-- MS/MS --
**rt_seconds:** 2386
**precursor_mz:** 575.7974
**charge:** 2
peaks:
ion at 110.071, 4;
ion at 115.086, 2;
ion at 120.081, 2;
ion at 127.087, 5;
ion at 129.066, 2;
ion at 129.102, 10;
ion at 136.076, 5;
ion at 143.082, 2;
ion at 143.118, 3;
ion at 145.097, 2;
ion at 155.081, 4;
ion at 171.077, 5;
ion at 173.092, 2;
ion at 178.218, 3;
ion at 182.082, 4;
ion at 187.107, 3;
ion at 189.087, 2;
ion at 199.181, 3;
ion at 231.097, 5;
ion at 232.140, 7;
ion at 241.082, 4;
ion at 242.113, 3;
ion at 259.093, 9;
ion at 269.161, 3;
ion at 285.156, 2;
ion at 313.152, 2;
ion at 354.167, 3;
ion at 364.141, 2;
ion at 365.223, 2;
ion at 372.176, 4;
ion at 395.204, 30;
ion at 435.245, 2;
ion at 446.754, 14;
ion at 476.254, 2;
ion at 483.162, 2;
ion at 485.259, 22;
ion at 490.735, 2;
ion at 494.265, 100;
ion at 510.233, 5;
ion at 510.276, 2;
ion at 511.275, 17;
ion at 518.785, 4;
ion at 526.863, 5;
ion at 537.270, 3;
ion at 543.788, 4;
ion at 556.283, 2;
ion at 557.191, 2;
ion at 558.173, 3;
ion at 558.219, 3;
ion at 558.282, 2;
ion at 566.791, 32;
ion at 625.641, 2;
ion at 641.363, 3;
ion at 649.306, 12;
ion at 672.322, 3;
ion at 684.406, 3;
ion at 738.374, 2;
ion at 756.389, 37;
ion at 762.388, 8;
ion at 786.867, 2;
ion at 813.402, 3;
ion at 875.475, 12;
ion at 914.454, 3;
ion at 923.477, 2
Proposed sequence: EELIRDGRY 99%
Mods: none | Monoisotopic mass: 1149.5778 Da | Precursor error: +2.1 ppm | Matched intensity: 50% | Bond coverage: 7 of 8 | Protein: DnaJ homolog subfamily C member 3 (DNAJC3, Q13217) | Species: Homo sapiens
Labelled peaks: 756.389 is b6, 566.791 is prec-H2O++, 395.204 is y3, 485.259 is b4, 511.275 is y8++, 446.754 is y7++, 649.306 is y5-NH3, 875.475 is y7-NH3, 259.093 is b2, 762.388 is y6-NH3, 510.233 is y4, 231.097 is a2, 136.076 is imm Y, 241.082 is b2-H2O, 372.176 is b3, 182.082 is y1, 641.363 is b5, 354.167 is b3-H2O, 738.374 is b6-H2O, 476.254 is b8-H2O++

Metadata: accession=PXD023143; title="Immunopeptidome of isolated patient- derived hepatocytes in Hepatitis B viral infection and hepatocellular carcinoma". The sample material stems from Homo sapiens. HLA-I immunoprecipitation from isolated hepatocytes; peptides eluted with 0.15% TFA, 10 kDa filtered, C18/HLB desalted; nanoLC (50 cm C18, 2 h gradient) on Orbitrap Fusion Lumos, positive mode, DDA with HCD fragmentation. Recorded for this sample: extract: HLA-I bound peptides (immunoprecipitation). No protease digestion was performed before the peptides were measured. MS/MS on Orbitrap Fusion Lumos, fragmentation by HCD.